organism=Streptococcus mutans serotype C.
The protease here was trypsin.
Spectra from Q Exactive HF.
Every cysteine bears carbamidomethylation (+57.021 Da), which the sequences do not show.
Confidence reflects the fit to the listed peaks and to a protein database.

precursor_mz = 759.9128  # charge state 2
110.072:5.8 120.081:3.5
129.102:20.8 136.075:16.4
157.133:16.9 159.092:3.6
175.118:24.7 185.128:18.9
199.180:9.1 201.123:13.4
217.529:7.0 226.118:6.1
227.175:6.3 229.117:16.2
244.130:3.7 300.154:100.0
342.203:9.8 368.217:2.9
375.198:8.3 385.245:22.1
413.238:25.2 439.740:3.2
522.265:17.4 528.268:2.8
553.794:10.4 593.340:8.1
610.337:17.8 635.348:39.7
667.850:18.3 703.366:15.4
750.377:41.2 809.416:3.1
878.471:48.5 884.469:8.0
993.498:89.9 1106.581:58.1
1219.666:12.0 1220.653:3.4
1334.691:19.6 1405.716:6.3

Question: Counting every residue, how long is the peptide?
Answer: 13 residues in total.

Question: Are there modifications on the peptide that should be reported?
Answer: No, nothing to report.

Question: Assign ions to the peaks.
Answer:
ion	m/z
y_1	175.118
y_3	375.198
y_4	522.265
y_5	635.348
y_6	750.377
y_7	878.471
y_7²⁺	439.740
y_8	993.498
y_9	1106.581
y_9²⁺	553.794
y_10	1219.666
y_10²⁺	610.337
y_11	1334.691
y_11²⁺	667.850
y_12²⁺	703.366
b_2	185.128
b_3	300.154
b_4	413.238
b_8	884.469
a_2	157.133
a_4	385.245
int. LL-CO	199.180
int. DL-CO	201.123
int. LL	227.175
int. DL	229.117
int. DK	244.130
int. DLL	342.203
immonium F	120.081

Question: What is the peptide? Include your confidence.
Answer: IADLLDKDIFAER
Estimated confidence: secure
Close rivals: nothing close

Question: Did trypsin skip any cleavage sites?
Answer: 1, C-terminal to K7.

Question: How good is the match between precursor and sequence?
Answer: By calculation the m/z is 759.9118, which means an error of +1.4 ppm.